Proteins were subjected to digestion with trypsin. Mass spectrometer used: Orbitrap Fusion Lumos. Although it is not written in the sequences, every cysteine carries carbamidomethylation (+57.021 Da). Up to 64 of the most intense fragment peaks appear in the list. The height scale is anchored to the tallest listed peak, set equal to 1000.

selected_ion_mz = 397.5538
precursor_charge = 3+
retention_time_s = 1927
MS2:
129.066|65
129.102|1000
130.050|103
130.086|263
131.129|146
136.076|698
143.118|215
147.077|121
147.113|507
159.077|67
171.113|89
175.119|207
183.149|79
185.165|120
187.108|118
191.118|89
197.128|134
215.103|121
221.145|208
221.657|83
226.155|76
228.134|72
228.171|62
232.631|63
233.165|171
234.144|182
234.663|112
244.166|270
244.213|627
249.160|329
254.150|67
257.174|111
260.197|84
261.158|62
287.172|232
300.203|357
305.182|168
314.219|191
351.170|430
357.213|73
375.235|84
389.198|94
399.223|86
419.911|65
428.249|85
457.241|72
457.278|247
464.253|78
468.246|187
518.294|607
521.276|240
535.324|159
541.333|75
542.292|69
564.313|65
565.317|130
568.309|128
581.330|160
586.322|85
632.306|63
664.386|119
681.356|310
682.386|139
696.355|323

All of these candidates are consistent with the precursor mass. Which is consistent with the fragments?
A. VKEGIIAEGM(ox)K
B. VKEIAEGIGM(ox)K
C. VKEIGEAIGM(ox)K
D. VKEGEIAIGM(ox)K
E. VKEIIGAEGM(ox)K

B - VKEIAEGIGM(ox)K. b and y ions matched: 4 for A, 8 for B, 6 for C, 6 for D and 4 for E.

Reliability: 99%
Fragment matches:
y1-H2O: 129.102
y1-NH3: 130.086
y1: 147.113
b2: 228.171
y4++: 232.631
y3-CH4SO: 287.172
y3: 351.170
b3: 357.213
y5-CH4SO: 457.278
y4: 464.253
y5: 521.276
b5: 541.333
y6-CH4SO: 586.322
y6-H2O: 632.306
Further peaks fit a co-eluting peptide: VDIYASK [z=2] - b2 215.103, y2 234.144, y3 305.182, y4 468.246, y5 581.330, y6 696.355